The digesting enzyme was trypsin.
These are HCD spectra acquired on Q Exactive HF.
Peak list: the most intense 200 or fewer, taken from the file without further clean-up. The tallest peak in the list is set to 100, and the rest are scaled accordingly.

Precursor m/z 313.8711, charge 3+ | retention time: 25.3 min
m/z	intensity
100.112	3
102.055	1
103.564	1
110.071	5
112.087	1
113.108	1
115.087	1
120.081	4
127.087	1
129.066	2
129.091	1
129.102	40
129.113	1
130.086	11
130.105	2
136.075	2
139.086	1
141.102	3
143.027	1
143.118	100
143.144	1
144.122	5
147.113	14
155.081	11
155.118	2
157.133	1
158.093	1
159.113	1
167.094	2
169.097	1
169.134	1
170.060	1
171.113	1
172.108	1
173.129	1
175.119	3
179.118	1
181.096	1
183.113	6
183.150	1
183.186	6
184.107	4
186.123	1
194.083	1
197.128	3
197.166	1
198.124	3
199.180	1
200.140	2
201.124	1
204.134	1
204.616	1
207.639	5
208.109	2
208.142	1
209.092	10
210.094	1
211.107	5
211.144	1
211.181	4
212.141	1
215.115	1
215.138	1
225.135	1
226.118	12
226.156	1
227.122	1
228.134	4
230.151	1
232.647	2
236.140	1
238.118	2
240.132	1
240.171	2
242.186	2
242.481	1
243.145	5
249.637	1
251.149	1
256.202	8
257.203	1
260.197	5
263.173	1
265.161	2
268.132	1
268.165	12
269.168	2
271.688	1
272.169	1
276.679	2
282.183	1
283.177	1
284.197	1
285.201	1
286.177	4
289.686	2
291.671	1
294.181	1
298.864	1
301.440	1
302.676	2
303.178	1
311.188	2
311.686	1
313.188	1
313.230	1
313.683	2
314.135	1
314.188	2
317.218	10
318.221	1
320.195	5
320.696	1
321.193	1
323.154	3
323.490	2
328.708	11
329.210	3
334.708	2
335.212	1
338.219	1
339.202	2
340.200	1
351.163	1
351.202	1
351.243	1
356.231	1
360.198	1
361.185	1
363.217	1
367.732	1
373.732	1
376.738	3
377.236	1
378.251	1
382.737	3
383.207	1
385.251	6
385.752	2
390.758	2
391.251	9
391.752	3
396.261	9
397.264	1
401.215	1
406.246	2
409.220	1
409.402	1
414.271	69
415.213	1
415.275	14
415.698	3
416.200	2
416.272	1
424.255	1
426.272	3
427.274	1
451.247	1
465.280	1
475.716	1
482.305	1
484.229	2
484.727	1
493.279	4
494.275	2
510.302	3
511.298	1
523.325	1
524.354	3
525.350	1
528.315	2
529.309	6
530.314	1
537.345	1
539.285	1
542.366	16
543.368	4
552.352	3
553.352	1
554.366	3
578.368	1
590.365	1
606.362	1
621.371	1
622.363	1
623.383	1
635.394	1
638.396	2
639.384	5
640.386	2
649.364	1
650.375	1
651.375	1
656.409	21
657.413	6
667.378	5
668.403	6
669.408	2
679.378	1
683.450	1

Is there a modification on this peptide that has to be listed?
Yes, it has carbamidomethylation on the N-terminus.

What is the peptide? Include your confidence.
[+57.0215]-ILNKPGLK (probable)

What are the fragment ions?
ion	m/z
int. PG-CO	127.087
y1-H2O	129.102
y1-NH3	130.086
y1-H2O 13C	130.105
a1	143.118
a1 13C	144.122
y1	147.113
int. PG	155.081
y3 2+	159.113
b1	171.113
int. LN-CO	200.140
y4 2+	207.639
y4 2+ 13C	208.142
int. KP	226.156
int. LN	228.134
y2-H2O	242.186
int. NK	243.145
a2	256.202
a2 13C	257.203
y2	260.197
y5-NH3 2+	263.173
int. PGL	268.165
int. PGL 13C	269.168
y5 2+	271.688
int. KPG	283.177
b2	284.197
y3	317.218
y3 13C	318.221
y6-NH3 2+	320.195
y6-NH3 2+ 13C	320.696
y6 2+	328.708
y6 2+ 13C	329.210
int. NKP	340.200
int. LNK	356.231
y7-NH3 2+	376.738
y7 2+	385.251
y7 2+ 13C	385.752
y4-H2O	396.261
y4-H2O 13C	397.264
y4	414.271
y4 13C	415.275
y5	542.366
y5 13C	543.368
b5-NH3	606.362
b5	623.383
y6-NH3	639.384
y6-NH3 13C	640.386
y6	656.409
y6 13C	657.413

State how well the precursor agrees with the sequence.
Since the calculated m/z is 313.8710, the error works out to +0.2 ppm.

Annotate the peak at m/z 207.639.
The signal at m/z 207.639 corresponds to y4 2+, namely the last 4 residues (PGLK), charge 2+.